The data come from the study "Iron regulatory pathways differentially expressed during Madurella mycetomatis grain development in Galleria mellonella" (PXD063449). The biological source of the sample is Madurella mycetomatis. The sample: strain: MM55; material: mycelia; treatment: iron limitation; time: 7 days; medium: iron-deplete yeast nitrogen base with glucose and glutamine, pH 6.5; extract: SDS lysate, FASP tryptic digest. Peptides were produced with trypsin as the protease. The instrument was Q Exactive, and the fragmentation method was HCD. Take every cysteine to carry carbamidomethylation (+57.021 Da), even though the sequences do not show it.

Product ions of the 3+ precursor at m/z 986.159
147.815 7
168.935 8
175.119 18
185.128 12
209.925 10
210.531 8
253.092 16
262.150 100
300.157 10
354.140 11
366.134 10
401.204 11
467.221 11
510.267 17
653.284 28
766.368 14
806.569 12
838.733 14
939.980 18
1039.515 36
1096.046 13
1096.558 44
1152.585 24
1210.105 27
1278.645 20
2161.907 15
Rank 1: LADTHDLLAEISLENERYPNAITDSR
Confidence in the match: highly likely, 90%
Mods: none
Monoisotopic mass: 2955.4574 Da
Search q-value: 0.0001
Protein match: NASP-related protein sim3 (MMYC01_202232, A0A175WAD2)
Order not fixed by the main ion series: L1-A2, A9-D24
Annotation: 175.119 -> y1 | 185.128 -> b2 | 253.092 -> HD internal | 262.150 -> y2 | 300.157 -> b3 | 354.140 -> DTH internal | 401.204 -> b4 | 467.221 -> THDL internal | 653.284 -> b6 | 766.368 -> b7 | 1039.515 -> y18 2+ | 1096.046 -> y19 2+ | 1152.585 -> y20 2+ | 1210.105 -> y21 2+ | 1278.645 -> y22 2+